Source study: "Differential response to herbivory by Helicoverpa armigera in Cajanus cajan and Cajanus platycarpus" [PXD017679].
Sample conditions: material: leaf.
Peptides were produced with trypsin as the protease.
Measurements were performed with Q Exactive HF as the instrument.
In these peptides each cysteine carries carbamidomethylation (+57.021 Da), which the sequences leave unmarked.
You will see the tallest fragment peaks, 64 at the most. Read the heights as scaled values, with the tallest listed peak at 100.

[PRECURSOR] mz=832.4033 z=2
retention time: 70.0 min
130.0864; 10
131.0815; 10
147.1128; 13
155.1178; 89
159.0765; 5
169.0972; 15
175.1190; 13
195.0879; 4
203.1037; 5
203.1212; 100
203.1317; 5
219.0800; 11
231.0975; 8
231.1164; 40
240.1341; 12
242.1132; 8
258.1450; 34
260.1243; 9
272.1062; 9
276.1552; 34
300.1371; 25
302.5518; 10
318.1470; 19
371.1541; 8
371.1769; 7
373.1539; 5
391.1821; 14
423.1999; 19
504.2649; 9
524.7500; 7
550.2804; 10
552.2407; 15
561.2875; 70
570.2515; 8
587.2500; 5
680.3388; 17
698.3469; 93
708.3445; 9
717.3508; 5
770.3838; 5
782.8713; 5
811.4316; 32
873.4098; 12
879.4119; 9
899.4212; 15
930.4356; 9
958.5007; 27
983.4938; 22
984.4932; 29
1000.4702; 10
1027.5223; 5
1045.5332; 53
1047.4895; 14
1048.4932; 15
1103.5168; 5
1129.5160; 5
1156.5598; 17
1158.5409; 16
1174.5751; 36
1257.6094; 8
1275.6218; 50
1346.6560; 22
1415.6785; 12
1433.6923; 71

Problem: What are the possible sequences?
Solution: VMSATESFIHGLDEK
How sure: 0.99

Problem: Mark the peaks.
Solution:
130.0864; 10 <y1-NH3>
131.0815; 10 <int. SA-CO>
147.1128; 13 <y1>
155.1178; 89 <?>
159.0765; 5 <int. SA>
169.0972; 15 <?>
175.1190; 13 <?>
195.0879; 4 <int. HG>
203.1037; 5 <int. TE-CO>
203.1212; 100 <a2>
203.1317; 5 <?>
219.0800; 11 <int. MS>
231.0975; 8 <int. TE>
231.1164; 40 <b2>
240.1341; 12 <?>
242.1132; 8 <int. SAT-H2O>
258.1450; 34 <y2-H2O>
260.1243; 9 <int. SAT>
272.1062; 9 <?>
276.1552; 34 <y2>
300.1371; 25 <b3-H2O>
302.5518; 10 <?>
318.1470; 19 <b3>
371.1541; 8 <?>
371.1769; 7 <b4-H2O>
373.1539; 5 <?>
391.1821; 14 <y3>
423.1999; 19 <int. HGLD>
504.2649; 9 <y4>
524.7500; 7 <?>
550.2804; 10 <?>
552.2407; 15 <?>
561.2875; 70 <y5>
570.2515; 8 <?>
587.2500; 5 <?>
680.3388; 17 <y6-H2O>
698.3469; 93 <y6>
708.3445; 9 <y13-H2O 2+>
717.3508; 5 <y13 2+>
770.3838; 5 <?>
782.8713; 5 <y14 2+>
811.4316; 32 <y7>
873.4098; 12 <?>
879.4119; 9 <?>
899.4212; 15 <?>
930.4356; 9 <?>
958.5007; 27 <y8>
983.4938; 22 <?>
984.4932; 29 <?>
1000.4702; 10 <?>
1027.5223; 5 <y9-H2O>
1045.5332; 53 <y9>
1047.4895; 14 <?>
1048.4932; 15 <?>
1103.5168; 5 <b10>
1129.5160; 5 <?>
1156.5598; 17 <y10-H2O>
1158.5409; 16 <?>
1174.5751; 36 <y10>
1257.6094; 8 <y11-H2O>
1275.6218; 50 <y11>
1346.6560; 22 <y12>
1415.6785; 12 <y13-H2O>
1433.6923; 71 <y13>

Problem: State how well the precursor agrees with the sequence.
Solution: Theoretical m/z 832.4034; mass error -0.2 ppm.